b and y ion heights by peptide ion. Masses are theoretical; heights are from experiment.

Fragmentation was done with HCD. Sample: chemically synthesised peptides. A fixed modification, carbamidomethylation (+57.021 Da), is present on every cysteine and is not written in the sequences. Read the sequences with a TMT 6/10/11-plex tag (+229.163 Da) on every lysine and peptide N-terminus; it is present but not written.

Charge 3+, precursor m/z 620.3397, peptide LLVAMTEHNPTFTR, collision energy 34
175.12[7] <y1>
276.17[2] <y2>
311.17[1] <y5 2+>
343.25[7] <b1>
423.24[3] <y3>
436.72[17] <y7 2+>
456.34[13] <b2>
501.24[2] <y8 2+>
524.28[3] <y4>
551.77[3] <y9 2+>
555.41[22] <b3>
562.82[26] <b8 2+>
617.29[2] <y10 2+>
619.84[37] <b9 2+>
621.34[100] <y5>
626.44[42] <b4>
652.81[2] <y11 2+>
718.89[2] <b11 2+>
735.38[42] <y6>
757.48[21] <b5>
858.53[13] <b6>
872.44[15] <y7>
987.57[27] <b7>
1001.48[5] <y8>
1102.53[5] <y9>
1233.57[1] <y10>

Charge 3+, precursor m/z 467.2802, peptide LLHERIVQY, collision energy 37
182.08[19] <y1>
297.20[8] <b3 2+>
343.25[37] <b1>
361.72[5] <b4 2+>
439.77[100] <b5 2+>
456.34[45] <b2>
496.32[29] <b6 2+>
545.85[20] <b7 2+>
593.40[9] <b3>
609.88[6] <b8 2+>
678.39[2] <y5>
722.44[8] <b4>
807.44[4] <y6>
878.54[1] <b5>
944.49[1] <y7>

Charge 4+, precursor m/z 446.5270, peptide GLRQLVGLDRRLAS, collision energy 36
223.64[2] <y4 2+>
278.69[41] <b3 2+>
287.19[13] <b1>
301.69[100] <y5 2+>
342.72[14] <b4 2+>
359.20[5] <y6 2+>
399.26[11] <b5 2+>
400.28[23] <b2>
415.75[3] <y7 2+>
444.26[94] <y8 2+>
446.27[93] <y4>
446.61[34] <b10 3+>
448.80[12] <b6 2+>
477.31[48] <b7 2+>
493.79[76] <y9 2+>
498.65[11] <b11 3+>
499.64[3] <y13 3+>
533.85[22] <b8 2+>
550.33[38] <y10 2+>
556.38[12] <b3>
591.36[77] <b9 2+>
614.36[29] <y11 2+>
830.48[2] <y7>
953.61[2] <b7>

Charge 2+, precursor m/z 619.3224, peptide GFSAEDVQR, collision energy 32
175.12[45] <y1>
287.19[10] <b1>
303.18[5] <y2>
402.25[96] <y3>
434.26[9] <b2>
517.27[16] <y4>
521.29[8] <b3>
592.33[13] <b4>
646.32[2] <y5>
717.35[4] <y6>
721.37[19] <b5>
804.38[9] <y7>
836.40[100] <b6>
935.47[19] <b7>
951.45[5] <y8>
1063.53[13] <b8>

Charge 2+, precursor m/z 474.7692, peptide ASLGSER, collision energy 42
175.12[100] <y1>
301.21[12] <b1>
304.16[10] <y2>
388.24[22] <b2>
448.22[6] <y4>
501.32[12] <b3>
558.34[26] <b4>
645.38[13] <b5>
648.33[9] <y6>
774.42[4] <b6>

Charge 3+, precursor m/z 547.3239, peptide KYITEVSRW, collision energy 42
205.10[10] <y1>
294.22[24] <b1 2+>
375.75[30] <b2 2+>
432.29[27] <b3 2+>
448.23[5] <y3>
482.82[35] <b4 2+>
547.34[100] <b5 2+>
587.43[7] <b1>
596.87[13] <b6 2+>
640.39[15] <b7 2+>
676.34[6] <y5>
750.49[3] <b2>
777.39[17] <y6>
863.58[2] <b3>
890.47[6] <y7>
964.62[2] <b4>
1053.54[12] <y8>
1093.67[4] <b5>

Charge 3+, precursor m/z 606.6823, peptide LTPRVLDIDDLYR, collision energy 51
175.12[69] <y1>
338.18[6] <y2>
343.25[60] <b1>
444.30[100] <b2>
451.27[16] <y3>
541.35[3] <b3>
566.29[9] <y4>
681.32[3] <y5>
794.40[4] <y6>
909.43[1] <y7>
1022.52[1] <y8>

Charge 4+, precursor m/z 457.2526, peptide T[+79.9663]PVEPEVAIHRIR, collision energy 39
175.12[23] <y1>
288.20[7] <y2>
291.19[6] <y4 2+>
347.73[7] <y5 2+>
364.22[11] <y9 3+>
383.25[22] <y6 2+>
411.18[48] <b1>
432.78[48] <y7 2+>
444.30[3] <y3>
497.30[41] <y8 2+>
508.24[10] <b2>
545.83[100] <y9 2+>
581.36[8] <y4>
607.31[30] <b3>
610.35[10] <y10 2+>
694.45[3] <y5>
736.35[5] <b4>
765.48[6] <y6>
864.55[2] <y7>
993.60[2] <y8>

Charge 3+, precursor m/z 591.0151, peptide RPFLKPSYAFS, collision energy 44
106.05[28] <y1>
193.64[11] <b1 2+>
253.12[61] <y2>
315.70[8] <b3 2+>
372.24[6] <b4 2+>
386.27[99] <b1>
550.87[77] <b5 2+>
599.40[10] <b6 2+>
630.39[9] <b3>
642.91[100] <b7 2+>
724.44[86] <b8 2+>
743.48[42] <b4>
759.96[28] <b9 2+>
833.50[7] <b10 2+>

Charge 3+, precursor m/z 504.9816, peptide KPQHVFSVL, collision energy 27
132.10[21] <y1>
231.17[19] <y2>
294.22[4] <b1 2+>
318.20[4] <y3>
406.77[10] <b3 2+>
465.27[4] <y4>
475.30[100] <b4 2+>
524.84[83] <b5 2+>
587.43[2] <b1>
598.37[52] <b6 2+>
641.89[94] <b7 2+>
691.42[29] <b8 2+>

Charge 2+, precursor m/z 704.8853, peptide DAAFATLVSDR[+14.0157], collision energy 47
189.13[100] <y1>
304.16[8] <y2>
345.20[67] <b1>
391.19[9] <y3>
416.23[43] <b2>
487.27[56] <b3>
490.26[6] <y4>
603.35[5] <y5>
634.34[46] <b4>
704.39[4] <y6>
705.38[35] <b5>
775.43[5] <y7>
806.42[20] <b6>
919.51[3] <b7>
922.50[2] <y8>
993.54[2] <y9>
1064.57[9] <y10>

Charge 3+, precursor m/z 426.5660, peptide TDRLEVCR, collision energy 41
175.12[100] <y1>
301.68[40] <b3 2+>
331.22[26] <b1>
335.15[42] <y2>
358.22[8] <b4 2+>
416.73[37] <y6 2+>
422.74[89] <b5 2+>
434.22[76] <y3>
446.24[74] <b2>
472.27[12] <b6 2+>
474.24[9] <y7 2+>
563.26[74] <y4>
602.35[2] <b3>
676.34[50] <y5>
844.47[4] <b5>

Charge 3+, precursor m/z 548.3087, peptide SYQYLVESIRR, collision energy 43
175.12[65] <y1>
266.17[16] <y4 2+>
317.20[18] <b1>
330.69[3] <y5 2+>
380.23[5] <y6 2+>
436.77[3] <y7 2+>
444.30[2] <y3>
480.27[44] <b2>
518.30[3] <y8 2+>
531.34[8] <y4>
582.33[5] <y9 2+>
608.32[100] <b3>
660.38[9] <y5>
663.86[2] <y10 2+>
734.90[3] <b10 2+>
759.45[9] <y6>
771.39[39] <b4>
872.53[3] <y7>
884.47[10] <b5>
983.54[2] <b6>
1035.59[2] <y8>
1112.58[1] <b7>